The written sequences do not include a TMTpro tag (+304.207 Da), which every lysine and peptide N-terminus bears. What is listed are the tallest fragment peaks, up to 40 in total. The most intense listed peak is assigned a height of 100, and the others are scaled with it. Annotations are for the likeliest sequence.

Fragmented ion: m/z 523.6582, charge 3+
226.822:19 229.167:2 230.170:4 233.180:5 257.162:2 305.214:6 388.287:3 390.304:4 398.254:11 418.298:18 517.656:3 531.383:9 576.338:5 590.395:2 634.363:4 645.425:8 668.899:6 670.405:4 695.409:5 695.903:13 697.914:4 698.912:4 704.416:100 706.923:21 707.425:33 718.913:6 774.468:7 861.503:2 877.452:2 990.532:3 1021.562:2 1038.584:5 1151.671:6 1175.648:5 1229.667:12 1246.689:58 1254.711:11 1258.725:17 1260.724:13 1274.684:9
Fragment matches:
305.214  tag ion
390.304  a1+
398.254  y4++
418.298  b1+
517.656  precursor-H2O+++
531.383  b2+
576.338  y7++
590.395  y2-NH3+
645.425  b3+
774.468  b4+
861.503  b5+
1021.562  y6-NH3+
1038.584  y6+
1151.671  y7+
Proposed sequence: LINESTKR
Confidence: very strong
PTMs: only the fixed ones | Share of listed intensity explained: 20% | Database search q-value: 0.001 | Measured neutral mass: 1567.953 Da | Residues whose order the peaks leave open: T6-R8

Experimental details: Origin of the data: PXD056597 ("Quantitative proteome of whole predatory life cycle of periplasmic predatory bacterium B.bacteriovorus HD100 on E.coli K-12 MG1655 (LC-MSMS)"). The material is from Bdellovibrio bacteriovorus HD100. The sample: strain: HD100 and K-12 MG1655; material: cell pellet; genotype: wild type; medium: Ca/HEPES buffer. Enzymatic digestion was performed using trypsin. These spectra were measured on Orbitrap Fusion Lumos.